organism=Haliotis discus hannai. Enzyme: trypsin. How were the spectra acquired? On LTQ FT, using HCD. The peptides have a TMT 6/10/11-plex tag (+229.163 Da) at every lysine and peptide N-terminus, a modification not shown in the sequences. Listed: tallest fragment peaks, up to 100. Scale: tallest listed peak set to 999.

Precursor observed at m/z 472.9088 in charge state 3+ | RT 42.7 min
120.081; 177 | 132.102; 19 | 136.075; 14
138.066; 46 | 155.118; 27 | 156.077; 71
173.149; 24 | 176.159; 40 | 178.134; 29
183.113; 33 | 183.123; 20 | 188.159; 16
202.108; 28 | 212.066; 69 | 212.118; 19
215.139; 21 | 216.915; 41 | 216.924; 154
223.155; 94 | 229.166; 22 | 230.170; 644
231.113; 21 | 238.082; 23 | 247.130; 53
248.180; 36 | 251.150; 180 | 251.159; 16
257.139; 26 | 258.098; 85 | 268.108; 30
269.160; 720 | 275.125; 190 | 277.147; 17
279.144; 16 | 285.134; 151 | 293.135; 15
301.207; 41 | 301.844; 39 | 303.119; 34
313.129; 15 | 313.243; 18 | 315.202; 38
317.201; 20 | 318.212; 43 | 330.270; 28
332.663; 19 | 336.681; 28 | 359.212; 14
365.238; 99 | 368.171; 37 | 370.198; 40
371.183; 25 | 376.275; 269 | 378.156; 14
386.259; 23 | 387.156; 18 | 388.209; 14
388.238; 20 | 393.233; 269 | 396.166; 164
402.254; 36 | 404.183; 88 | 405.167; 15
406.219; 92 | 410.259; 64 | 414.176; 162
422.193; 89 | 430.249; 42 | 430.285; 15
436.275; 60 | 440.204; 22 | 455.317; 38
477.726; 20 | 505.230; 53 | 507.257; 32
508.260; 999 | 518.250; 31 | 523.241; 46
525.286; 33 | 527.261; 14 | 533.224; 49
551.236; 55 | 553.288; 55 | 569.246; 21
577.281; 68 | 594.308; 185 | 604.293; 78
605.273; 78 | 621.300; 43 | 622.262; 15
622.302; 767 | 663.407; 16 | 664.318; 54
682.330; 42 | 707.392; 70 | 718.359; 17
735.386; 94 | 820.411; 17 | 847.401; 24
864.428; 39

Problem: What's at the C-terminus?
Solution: L/I, leucine or isoleucine.

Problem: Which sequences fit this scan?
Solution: YDNLEFHHL
Certainty: firm, 99%

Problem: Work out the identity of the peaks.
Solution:
mz,ion
132.102,y(1)
269.160,y(2)
406.219,y(3)
553.288,y(4)
277.147,y(4)^2+
682.330,y(5)
393.233,b(1)
508.260,b(2)
622.302,b(3)
735.386,b(4)
864.428,b(5)
251.150,y(2)-H2O
388.209,y(3)-H2O
664.318,y(5)-H2O
332.663,y(5)-H2O^2+
604.293,b(3)-H2O
605.273,b(3)-NH3
718.359,b(4)-NH3
847.401,b(5)-NH3
365.238,a(1)
594.308,a(3)
707.392,a(4)
247.130,int. HH-CO
257.139,int. FH-CO
275.125,int. HH
285.134,int. FH
396.166,int. EFH-H2O
414.176,int. EFH
422.193,int. FHH
527.261,int. LEFH
551.236,int. EFHH
120.081,Imm-F
136.075,Imm-Y
230.170,cleaved tag

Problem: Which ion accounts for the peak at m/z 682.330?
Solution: m/z 682.330 represents y(5), namely the last 5 residues (EFHHL), charge 1+.